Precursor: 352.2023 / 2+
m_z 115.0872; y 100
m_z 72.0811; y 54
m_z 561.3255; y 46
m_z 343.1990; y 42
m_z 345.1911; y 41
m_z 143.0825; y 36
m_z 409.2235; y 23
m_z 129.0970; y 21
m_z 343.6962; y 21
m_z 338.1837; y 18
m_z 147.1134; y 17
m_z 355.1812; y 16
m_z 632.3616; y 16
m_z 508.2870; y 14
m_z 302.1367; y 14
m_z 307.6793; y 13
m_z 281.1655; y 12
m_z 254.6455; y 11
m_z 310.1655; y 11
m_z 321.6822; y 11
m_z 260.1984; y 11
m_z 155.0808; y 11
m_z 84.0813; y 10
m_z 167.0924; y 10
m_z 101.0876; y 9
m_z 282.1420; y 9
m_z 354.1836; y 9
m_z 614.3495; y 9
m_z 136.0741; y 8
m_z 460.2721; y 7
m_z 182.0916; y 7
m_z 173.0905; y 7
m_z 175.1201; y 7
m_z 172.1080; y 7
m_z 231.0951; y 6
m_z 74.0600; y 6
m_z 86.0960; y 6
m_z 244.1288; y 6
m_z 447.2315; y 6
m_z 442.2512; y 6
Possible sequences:
1. AATEALK, probability 99%
Modified residues: none; Formula: C30H54N8O11; Calculated monoisotopic mass: 702.3912 Da; Precursor mass error: -1.6 ppm; Matched intensity: 56%; Bonds covered: 5 of 6; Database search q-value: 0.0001; From protein: Dihydrolipoyllysine-residue succinyltransferase component of 2-oxoglutarate dehydrogenase complex (odhB, A0A7L9GG88); Order not shown by the fragments: E4-A5
Explained peaks:
m_z 115.0872; y 100; assignment a2
m_z 72.0811; y 54; assignment n/a
m_z 561.3255; y 46; assignment y5
m_z 343.1990; y 42; assignment precursor-H2O^2+
m_z 345.1911; y 41; assignment n/a
m_z 143.0825; y 36; assignment b2
m_z 409.2235; y 23; assignment n/a
m_z 129.0970; y 21; assignment n/a
m_z 343.6962; y 21; assignment precursor-NH3^2+
m_z 338.1837; y 18; assignment n/a
m_z 147.1134; y 17; assignment y1
m_z 355.1812; y 16; assignment n/a
m_z 632.3616; y 16; assignment y6
m_z 508.2870; y 14; assignment n/a
m_z 302.1367; y 14; assignment int(ATE)
m_z 307.6793; y 13; assignment y6-H2O^2+
m_z 281.1655; y 12; assignment y5^2+
m_z 254.6455; y 11; assignment n/a
m_z 310.1655; y 11; assignment n/a
m_z 321.6822; y 11; assignment n/a
m_z 260.1984; y 11; assignment y2
m_z 155.0808; y 11; assignment int(AT-H2O)
m_z 84.0813; y 10; assignment K-NH3 immonium
m_z 167.0924; y 10; assignment n/a
m_z 101.0876; y 9; assignment n/a
m_z 282.1420; y 9; assignment n/a
m_z 354.1836; y 9; assignment n/a
m_z 614.3495; y 9; assignment y6-H2O
m_z 136.0741; y 8; assignment n/a
m_z 460.2721; y 7; assignment y4
m_z 182.0916; y 7; assignment n/a
m_z 173.0905; y 7; assignment int(AT)
m_z 175.1201; y 7; assignment n/a
m_z 172.1080; y 7; assignment n/a
m_z 231.0951; y 6; assignment n/a
m_z 74.0600; y 6; assignment T immonium
m_z 86.0960; y 6; assignment L/I immonium
m_z 244.1288; y 6; assignment b3
m_z 447.2315; y 6; assignment n/a
m_z 442.2512; y 6; assignment n/a

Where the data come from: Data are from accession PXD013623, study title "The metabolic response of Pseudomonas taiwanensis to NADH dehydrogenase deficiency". Source organism: Pseudomonas taiwanensis. Experimental condition: strain: VLB120; material: cells. The enzyme used for digestion was trypsin. Mass spectrometer used: 6550 iFunnel Q-TOF LC/MS.